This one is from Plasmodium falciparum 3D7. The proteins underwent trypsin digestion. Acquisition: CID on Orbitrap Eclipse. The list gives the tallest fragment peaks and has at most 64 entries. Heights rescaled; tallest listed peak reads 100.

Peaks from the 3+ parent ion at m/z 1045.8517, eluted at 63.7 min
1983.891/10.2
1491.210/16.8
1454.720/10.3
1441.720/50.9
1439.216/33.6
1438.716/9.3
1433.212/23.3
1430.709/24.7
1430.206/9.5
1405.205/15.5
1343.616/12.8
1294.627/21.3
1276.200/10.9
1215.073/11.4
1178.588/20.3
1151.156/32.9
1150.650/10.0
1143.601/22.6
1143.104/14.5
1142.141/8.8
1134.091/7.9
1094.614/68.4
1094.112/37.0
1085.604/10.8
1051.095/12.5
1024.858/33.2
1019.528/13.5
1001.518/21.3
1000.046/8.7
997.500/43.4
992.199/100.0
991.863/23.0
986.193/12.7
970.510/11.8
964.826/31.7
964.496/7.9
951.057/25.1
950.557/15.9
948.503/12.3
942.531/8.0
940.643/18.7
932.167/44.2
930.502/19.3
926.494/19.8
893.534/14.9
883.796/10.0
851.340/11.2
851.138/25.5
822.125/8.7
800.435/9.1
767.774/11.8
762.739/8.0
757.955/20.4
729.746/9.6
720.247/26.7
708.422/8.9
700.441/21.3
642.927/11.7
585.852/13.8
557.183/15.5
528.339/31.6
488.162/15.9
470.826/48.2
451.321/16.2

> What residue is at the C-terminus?
Lysine, i.e. K.

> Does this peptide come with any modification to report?
Yes (acetylation on the N-terminus, a TMTpro tag on K13, phosphorylation on S14, a TMTpro tag on K18 and a TMTpro tag on K19).

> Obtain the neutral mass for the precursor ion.
A neutral mass of 3134.533 Da follows from (m/z − 1.00728) × 3.

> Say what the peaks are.
y1 +K(tmtpro) 451.32
y3 +GK(tmtpro) 940.64
y3^2 470.83
y4^2 +D 528.34
y5^2 +D 585.85
y8^2 +NK(tmtpro)S(ph) 942.53
y12^2 1143.10
y17^3 964.50
b4 488.16
b7 +SYI 851.34
y8-H3PO4^2 893.53
y9-H3PO4^2 950.56
y12-H3PO4^2 1094.11
y12-H2O^2 1134.09
y13-H3PO4^2 1150.65
b5-H2O 557.18
b6-H2O 720.25
y9-H3PO4^2 13C 951.06
y12-H3PO4^2 13C 1094.61
y12^2 13C 1143.60

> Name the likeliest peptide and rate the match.
(ac)-SDNESYISAENNK(tmtpro)S(ph)DDGK(tmtpro)K(tmtpro) (confidence 99%)